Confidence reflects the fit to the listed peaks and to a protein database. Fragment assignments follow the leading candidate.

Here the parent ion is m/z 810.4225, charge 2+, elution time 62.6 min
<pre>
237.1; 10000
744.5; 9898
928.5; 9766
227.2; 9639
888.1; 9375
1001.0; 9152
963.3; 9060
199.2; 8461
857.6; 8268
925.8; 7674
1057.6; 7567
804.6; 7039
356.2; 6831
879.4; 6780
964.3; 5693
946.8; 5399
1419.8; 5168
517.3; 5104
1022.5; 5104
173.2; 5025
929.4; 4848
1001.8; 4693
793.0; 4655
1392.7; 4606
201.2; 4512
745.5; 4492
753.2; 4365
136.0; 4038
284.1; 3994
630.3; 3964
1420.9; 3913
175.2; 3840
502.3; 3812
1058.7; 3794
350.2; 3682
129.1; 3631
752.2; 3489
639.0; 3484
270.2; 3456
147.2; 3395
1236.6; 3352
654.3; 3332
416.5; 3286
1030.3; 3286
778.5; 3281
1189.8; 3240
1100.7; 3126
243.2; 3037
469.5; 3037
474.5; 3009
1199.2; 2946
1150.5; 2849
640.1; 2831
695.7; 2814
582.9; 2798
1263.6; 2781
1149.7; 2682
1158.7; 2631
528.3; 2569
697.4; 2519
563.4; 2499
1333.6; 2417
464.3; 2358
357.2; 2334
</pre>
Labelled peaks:
| m/z | ion |
|---|---|
| 173.2 | a2 |
| 175.2 | y1 |
| 201.2 | b2 |
| 270.2 | b3-H2O or y2-H2O |
| 517.3 | y4 |
| 563.4 | b6 |
| 630.3 | y5 |
| 744.5 | y6 |
| 745.5 | y6 isotope |
| 857.6 | y7 |
| 928.5 | y8 |
| 929.4 | y8 isotope |
| 1057.6 | y9 |
| 1058.7 | y9 isotope |
| 1419.8 | y13 |
| 1420.9 | y13 isotope |
First choice: VTSGSMEALNLTQLR
Certainty: very strong
Modifications: none
Chemical formula: C67H118N20O24S
Theoretical neutral mass: 1618.8349 Da
Mass error: -2.7 ppm
Matched intensity: 29%
Backbone bonds with an ion: 8 of 14
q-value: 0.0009

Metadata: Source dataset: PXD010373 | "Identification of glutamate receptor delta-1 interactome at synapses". This one is from Mus musculus. The sample: strain: Swiss; material: brain synaptic membrane fraction; time: postnatal day 15; extract: immunoprecipitation, on-bead tryptic digest. The proteins were cleaved with trypsin. MS/MS on Orbitrap Fusion Lumos, fragmentation by HCD. Fragment tolerance: 0.5 m/z.